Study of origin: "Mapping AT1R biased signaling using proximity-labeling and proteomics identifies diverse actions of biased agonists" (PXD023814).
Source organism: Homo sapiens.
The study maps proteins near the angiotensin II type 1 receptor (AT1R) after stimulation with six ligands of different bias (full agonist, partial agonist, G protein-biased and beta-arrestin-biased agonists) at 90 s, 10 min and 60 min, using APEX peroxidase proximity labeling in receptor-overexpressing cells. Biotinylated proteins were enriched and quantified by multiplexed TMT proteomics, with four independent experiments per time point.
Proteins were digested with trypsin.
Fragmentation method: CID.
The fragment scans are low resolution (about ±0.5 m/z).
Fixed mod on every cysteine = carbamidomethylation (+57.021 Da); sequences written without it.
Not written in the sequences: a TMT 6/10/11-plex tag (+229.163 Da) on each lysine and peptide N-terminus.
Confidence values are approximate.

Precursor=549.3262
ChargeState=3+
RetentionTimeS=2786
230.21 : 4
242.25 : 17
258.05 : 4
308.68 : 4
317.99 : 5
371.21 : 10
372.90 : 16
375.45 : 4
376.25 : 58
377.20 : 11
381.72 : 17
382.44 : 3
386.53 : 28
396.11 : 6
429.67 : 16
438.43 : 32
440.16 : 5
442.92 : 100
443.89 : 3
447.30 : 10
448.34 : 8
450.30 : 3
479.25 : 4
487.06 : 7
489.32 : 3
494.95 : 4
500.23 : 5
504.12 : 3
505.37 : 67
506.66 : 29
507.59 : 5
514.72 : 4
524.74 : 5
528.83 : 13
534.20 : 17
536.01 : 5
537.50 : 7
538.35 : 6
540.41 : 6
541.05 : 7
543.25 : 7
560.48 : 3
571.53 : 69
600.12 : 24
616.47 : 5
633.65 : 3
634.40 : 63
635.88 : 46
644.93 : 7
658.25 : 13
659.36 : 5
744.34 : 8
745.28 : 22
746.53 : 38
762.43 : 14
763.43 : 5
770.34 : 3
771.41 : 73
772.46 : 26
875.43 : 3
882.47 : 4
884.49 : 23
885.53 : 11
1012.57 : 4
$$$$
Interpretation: SMPLILQEEK (prob. 0.99)
Formula: C68[13C]8H130N14[15N]2O21S; Precursor mass error: +2.5 ppm; Share of listed intensity explained: 73%; Cleavages seen: 7 of 9; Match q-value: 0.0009; Protein match: Dystroglycan 1 (DAG1, Q14118); Protein positions: 814-823; Precursor neutral mass: 1644.957 Da; Specificity: one end was not made by the enzyme; Residues whose order the peaks leave open: S1-M2, P3-L4
Fragment ions:
376.25,y1
505.37,y2
634.40,y3
762.43,y4
381.72,y4++
875.43,y5
438.43,y5++
494.95,y6++
600.12,y8++
658.25,b4
771.41,b5
386.53,b5++
884.49,b6
442.92,b6++
1012.57,b7
506.66,b7++
571.53,b8++
635.88,b9++
744.34,y4-H2O
745.28,y4-NH3
377.20,y1 13C
659.36,b4 13C
763.43,y4 13C
772.46,b5 13C
885.53,b6 13C